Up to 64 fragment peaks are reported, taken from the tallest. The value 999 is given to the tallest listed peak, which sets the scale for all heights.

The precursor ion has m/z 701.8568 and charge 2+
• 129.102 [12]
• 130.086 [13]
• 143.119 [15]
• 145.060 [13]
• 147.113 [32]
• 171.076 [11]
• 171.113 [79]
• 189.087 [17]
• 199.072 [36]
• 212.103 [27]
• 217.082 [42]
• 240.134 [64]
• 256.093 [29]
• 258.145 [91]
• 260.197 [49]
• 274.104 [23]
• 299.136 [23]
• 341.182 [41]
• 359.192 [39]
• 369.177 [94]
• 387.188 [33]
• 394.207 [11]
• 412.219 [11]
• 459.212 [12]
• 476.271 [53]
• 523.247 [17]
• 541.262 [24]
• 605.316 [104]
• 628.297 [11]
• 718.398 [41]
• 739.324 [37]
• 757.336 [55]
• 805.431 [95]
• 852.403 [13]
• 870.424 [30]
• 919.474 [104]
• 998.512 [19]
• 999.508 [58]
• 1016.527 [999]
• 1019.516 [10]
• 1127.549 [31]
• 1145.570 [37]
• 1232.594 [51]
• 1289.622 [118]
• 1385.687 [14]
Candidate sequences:
- LGSEPNSIESEIK | 0.99
Modifications: none
Molecular formula: C59H99N15O24
Monoisotopic mass: 1401.6987 Da
Precursor mass error: +0.2 ppm
Matched intensity: 91%
Backbone bonds with an ion: 11 of 12
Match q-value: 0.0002
Neutral mass: 1401.699 Da
Order not fixed by the main ion series: S10-E11
Fragment matches:
• 129.102 [12] = y_1-H2O
• 130.086 [13] = y_1-NH3
• 143.119 [15] = a_2
• 145.060 [13] = int(GS)
• 147.113 [32] = y_1
• 171.076 [11] = n/a
• 171.113 [79] = b_2
• 189.087 [17] = int(SE-CO)
• 199.072 [36] = int(SE-H2O)
• 212.103 [27] = int(PN)
• 217.082 [42] = int(SE)
• 240.134 [64] = b_3-H2O
• 256.093 [29] = int(GSE-H2O)
• 258.145 [91] = b_3
• 260.197 [49] = y_2
• 274.104 [23] = int(GSE)
• 299.136 [23] = int(PNS)
• 341.182 [41] = n/a
• 359.192 [39] = a_4
• 369.177 [94] = b_4-H2O
• 387.188 [33] = b_4
• 394.207 [11] = n/a
• 412.219 [11] = int(PNSI)
• 459.212 [12] = int(IESE)
• 476.271 [53] = y_4
• 523.247 [17] = n/a
• 541.262 [24] = int(PNSIE)
• 605.316 [104] = y_5
• 628.297 [11] = int(PNSIES)
• 718.398 [41] = y_6
• 739.324 [37] = n/a
• 757.336 [55] = n/a
• 805.431 [95] = y_7
• 852.403 [13] = n/a
• 870.424 [30] = n/a
• 919.474 [104] = y_8
• 998.512 [19] = y_9-H2O
• 999.508 [58] = y_9-NH3
• 1016.527 [999] = y_9
• 1019.516 [10] = n/a
• 1127.549 [31] = y_10-H2O
• 1145.570 [37] = y_10
• 1232.594 [51] = y_11
• 1289.622 [118] = y_12
• 1385.687 [14] = n/a

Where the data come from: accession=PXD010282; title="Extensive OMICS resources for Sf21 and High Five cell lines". Species in the dataset: Spodoptera frugiperda and Trichoplusia ni. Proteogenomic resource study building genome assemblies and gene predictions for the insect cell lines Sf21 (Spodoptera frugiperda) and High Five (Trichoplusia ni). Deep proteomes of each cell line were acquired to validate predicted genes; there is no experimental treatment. Conditions of this sample: strain: High Five; material: cells; extract: tryptic peptides, high pH reversed-phase prefractionated; method: MaxQuant Andromeda peak list, HCD FTMS. The proteins underwent trypsin digestion. The software merged each recognised isotope cluster into one peak at charge 1.